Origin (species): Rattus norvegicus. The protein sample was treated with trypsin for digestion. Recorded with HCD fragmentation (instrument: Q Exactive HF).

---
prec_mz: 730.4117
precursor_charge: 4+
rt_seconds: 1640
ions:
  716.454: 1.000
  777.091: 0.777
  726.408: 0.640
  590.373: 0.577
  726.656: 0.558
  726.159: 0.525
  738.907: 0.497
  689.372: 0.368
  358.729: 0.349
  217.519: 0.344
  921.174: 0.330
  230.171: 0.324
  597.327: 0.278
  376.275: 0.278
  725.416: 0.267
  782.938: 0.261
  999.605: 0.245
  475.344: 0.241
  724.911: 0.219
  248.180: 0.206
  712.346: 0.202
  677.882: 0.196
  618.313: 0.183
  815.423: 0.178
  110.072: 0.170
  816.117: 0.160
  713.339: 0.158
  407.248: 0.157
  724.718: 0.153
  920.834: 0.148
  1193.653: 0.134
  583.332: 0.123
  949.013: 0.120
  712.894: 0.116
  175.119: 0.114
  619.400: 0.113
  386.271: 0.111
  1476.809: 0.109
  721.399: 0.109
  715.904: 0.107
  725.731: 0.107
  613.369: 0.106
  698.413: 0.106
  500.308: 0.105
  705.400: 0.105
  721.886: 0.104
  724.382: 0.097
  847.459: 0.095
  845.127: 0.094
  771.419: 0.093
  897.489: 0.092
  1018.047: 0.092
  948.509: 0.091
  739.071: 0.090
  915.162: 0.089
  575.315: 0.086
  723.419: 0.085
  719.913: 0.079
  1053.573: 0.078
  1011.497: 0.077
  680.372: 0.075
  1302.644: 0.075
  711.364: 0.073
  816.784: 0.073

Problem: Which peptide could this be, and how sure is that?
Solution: (tmt)-RSPSRPLPEVTDEYK(tmt)N(deam)DVK(tmt) (confidence 99%)

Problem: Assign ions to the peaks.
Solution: y_1 = 376.275, y_2 = 475.344, y_3 = 590.373, y_4 = 705.400, y_6 2+ = 613.369, y_7 2+ = 677.882, y_12 2+ = 948.509, y_14 2+ = 1053.573, y_17 3+ = 816.117, y_18 3+ = 845.127, b_1 = 386.271, b_5 2+ = 407.248, b_11 2+ = 725.416, b_12 2+ = 782.938, b_13 2+ = 847.459, b_16 3+ = 777.091, b_17 3+ = 815.423, precursor-NH3 4+ = 726.159, whole tag = 230.171, precursor-NH3 4+ M+1 = 726.408, precursor-NH3 4+ M+2 = 726.656, y_12 2+ M+1 = 949.013

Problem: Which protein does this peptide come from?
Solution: Lupus La protein homolog (Ssb, P38656), residues 91 to 109.

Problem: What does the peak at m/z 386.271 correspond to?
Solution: m/z 386.271 = b_1; the first residue (R), charge 1+.

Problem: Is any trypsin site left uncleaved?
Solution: The enzyme failed to cut after R1 and K15, giving a count of 2.